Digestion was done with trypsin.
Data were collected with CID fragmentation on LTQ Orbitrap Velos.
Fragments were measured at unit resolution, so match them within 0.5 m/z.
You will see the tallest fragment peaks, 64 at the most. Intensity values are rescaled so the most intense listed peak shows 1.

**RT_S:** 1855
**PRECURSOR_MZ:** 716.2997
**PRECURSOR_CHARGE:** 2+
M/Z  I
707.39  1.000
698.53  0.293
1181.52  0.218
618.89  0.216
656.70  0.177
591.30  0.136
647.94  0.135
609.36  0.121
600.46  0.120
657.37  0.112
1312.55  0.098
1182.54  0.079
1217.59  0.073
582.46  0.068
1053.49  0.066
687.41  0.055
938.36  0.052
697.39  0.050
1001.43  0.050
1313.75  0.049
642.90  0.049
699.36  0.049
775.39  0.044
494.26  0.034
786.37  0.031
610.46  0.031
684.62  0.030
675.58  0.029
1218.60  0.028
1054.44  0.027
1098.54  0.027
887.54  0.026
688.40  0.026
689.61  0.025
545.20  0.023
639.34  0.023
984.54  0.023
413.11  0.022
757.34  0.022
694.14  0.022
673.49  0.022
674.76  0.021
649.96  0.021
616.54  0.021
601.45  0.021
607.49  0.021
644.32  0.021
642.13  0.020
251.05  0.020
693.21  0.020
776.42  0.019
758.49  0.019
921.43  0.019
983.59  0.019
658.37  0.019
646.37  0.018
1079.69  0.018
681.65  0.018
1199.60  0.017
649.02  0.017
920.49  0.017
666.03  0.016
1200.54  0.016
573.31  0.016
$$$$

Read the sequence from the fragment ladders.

The precursor has m/z 716.2997 and charge 2+, which gives a neutral mass of 1430.585 Da.

y ions read from the C-terminal end; the starting point is water plus a proton (19.018):
y2 251.05: +232.03 = possibly C + E, or M + T
y4 494.26: +243.21 = possibly D + K/Q, or E + N, or G + W, or R + S
y5 657.37: +163.11 = Y
y6 786.37: +129.00 = E
y7 887.54: +101.17 = T
y8 1001.43: +113.89 = N
y10 1217.59: +216.16 = possibly C + L/I, or D + T, or E + S
Step from the last y ion to MH+: 214.00 = possibly D + V, or L/I + T

The b ladder begins at 1.007 (a proton) and is read from the N-terminus:
b ion 545.20: +544.19 = a gap (residues unknown)
b ion 646.37: +101.17 = T
b ion 775.39: +129.02 = E
b ion 938.36: +162.97 = Y
b ion 1053.49: +115.13 = D
b ion 1181.52: +128.03 = K/Q
b ion 1312.55: +131.03 = M
Mass difference, last b ion to MH+ minus H2O: 101.03 = T

Sequence with mass gaps: {214.00}{216.16}NTEYD(K/Q)MT.

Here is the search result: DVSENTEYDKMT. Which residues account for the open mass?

DV weighs 214.095, for the gap of 214.00.
SE weighs 216.075, for the gap of 216.16.
Calculated mass 1430.587 Da; observed 1430.585 Da.

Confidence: confident
Fragment assignments:
- 251.05: y(2)
- 413.11: b(4)-H2O
- 494.26: y(4)
- 545.20: b(5)
- 591.30: b(10)++
- 600.46: y(10)-H2O++
- 609.36: y(10)++
- 639.34: y(5)-H2O
- 646.37: b(6)
- 647.94: b(11)-H2O++
- 656.70: b(11)++
- 657.37: y(5)
- 658.37: y(5) 13C
- 707.39: precursor-H2O++
- 757.34: b(7)-H2O
- 775.39: b(7)
- 776.42: b(7) 13C
- 786.37: y(6)
- 887.54: y(7)
- 938.36: b(8)
- 1001.43: y(8)
- 1053.49: b(9)
- 1054.44: b(9) 13C
- 1181.52: b(10)
- 1182.54: b(10) 13C
- 1217.59: y(10)
- 1218.60: y(10) 13C
- 1312.55: b(11)